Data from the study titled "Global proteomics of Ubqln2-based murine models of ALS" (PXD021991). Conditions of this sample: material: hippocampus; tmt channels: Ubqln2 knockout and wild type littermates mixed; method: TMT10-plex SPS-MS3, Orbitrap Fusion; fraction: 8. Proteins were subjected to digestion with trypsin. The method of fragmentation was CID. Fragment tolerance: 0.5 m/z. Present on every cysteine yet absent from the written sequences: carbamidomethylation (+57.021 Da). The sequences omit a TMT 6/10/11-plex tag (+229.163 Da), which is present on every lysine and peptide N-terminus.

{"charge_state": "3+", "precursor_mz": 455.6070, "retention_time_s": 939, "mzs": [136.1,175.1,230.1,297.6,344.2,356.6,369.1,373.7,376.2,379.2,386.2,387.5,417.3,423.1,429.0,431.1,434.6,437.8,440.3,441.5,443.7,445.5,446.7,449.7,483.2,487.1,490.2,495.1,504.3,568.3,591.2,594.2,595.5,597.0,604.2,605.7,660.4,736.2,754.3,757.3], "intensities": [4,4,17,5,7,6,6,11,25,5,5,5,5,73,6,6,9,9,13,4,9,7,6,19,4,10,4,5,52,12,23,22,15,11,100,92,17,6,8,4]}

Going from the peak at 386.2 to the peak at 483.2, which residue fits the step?
With a residue mass of 97.1, proline (P) matches the gap of 97.0.

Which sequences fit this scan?
RPQYSQK (99%)

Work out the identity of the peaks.
136.1: Imm-Y
376.2: y1
386.2: b1
431.1: b5++
449.7: precursor-H2O+++
483.2: b2
490.2: y6++
495.1: b6++
504.3: y2
591.2: y3
594.2: b3-NH3
754.3: y4
757.3: b4-NH3

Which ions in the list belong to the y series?
y1, y2, y3, y4 and y6.